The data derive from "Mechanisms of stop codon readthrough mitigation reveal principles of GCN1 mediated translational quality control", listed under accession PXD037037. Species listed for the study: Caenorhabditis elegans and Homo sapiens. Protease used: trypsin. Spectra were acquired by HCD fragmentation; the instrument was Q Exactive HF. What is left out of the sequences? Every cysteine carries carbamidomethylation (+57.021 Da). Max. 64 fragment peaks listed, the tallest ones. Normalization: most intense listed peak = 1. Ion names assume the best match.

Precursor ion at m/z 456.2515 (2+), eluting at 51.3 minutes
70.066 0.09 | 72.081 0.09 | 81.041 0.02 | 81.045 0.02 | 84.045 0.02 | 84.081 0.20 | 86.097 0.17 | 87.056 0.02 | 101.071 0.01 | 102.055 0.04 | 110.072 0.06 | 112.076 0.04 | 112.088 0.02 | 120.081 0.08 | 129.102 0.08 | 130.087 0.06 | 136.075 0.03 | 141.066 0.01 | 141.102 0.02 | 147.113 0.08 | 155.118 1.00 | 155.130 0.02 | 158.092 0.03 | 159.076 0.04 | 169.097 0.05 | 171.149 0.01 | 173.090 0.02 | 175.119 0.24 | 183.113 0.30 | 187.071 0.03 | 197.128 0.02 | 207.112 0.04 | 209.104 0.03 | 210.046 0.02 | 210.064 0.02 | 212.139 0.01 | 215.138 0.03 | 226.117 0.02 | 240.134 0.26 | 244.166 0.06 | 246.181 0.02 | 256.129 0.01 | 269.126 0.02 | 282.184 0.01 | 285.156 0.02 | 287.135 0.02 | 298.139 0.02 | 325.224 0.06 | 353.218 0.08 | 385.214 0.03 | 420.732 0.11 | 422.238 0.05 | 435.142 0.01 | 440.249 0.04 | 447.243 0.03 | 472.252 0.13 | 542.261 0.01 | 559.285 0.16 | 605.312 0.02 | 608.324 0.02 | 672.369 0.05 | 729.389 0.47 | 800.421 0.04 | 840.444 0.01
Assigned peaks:
y1 +R 175.119
y5 559.285
y6 +L 672.369
y8^2 +PA 420.732
b2 +AP 169.097
b3 +A 240.134
b4 +L 353.218
y1-NH3 158.092
y5-NH3 542.261
a2 141.102
a3 212.139
a4 325.224
prec-H2O^2 447.243
internal PAL 282.184
immonium P 70.066
immonium E-H2O 84.045
immonium L/I 86.097
immonium E 102.055
immonium R-NH3 112.088
Candidate: APALPSEAR
Match confidence: 70%
Close rivals: APALSPEAR 20%
Two adjacent residues could be the other way round.